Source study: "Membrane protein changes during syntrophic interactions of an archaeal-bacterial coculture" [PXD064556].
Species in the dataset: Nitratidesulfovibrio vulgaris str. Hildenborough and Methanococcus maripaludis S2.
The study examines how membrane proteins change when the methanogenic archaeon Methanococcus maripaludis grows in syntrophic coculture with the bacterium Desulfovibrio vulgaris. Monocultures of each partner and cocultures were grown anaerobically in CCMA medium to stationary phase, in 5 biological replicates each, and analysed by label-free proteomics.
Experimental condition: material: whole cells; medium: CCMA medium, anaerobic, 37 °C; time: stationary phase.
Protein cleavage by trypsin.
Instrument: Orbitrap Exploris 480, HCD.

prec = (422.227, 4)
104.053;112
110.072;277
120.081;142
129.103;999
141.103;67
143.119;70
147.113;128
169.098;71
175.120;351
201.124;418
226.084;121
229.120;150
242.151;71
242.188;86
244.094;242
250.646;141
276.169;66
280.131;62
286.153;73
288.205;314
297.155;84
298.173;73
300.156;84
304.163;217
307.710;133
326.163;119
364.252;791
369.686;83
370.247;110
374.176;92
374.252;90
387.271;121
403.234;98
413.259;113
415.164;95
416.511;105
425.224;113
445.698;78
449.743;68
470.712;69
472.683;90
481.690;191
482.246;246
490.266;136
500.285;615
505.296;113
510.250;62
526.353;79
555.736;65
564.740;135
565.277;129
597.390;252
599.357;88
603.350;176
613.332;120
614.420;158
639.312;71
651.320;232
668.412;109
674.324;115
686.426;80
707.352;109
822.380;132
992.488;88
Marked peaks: {"104.053": "Imm-M", "110.072": "Imm-H", "120.081": "Imm-F", "129.103": "y1-H2O", "147.113": "y1", "242.188": "b2", "374.252": "y3", "505.296": "y4", "565.277": "y10++", "674.324": "y12++", "707.352": "y6", "822.380": "y7", "992.488": "y9"}
Best candidate: IKPAFHGLDSDMARK
Match confidence: firm, 99%
Modified residues: none
Molecular formula: C74H120N22O21S
Theoretical neutral mass: 1684.8719 Da
Matched intensity: 24%
Backbone bonds with an ion: 9 of 14
Protein: AhpF family protein/thioredoxin reductase (DVU_0283, Q72FD1)
Organism: Nitratidesulfovibrio vulgaris
Observed mass: 1684.879 Da
Further peaks fit a co-eluting peptide: KLQQDPEFMK (3+, m/z 421.89): b3 370.247, y3 425.224, b5 613.332, y5 651.320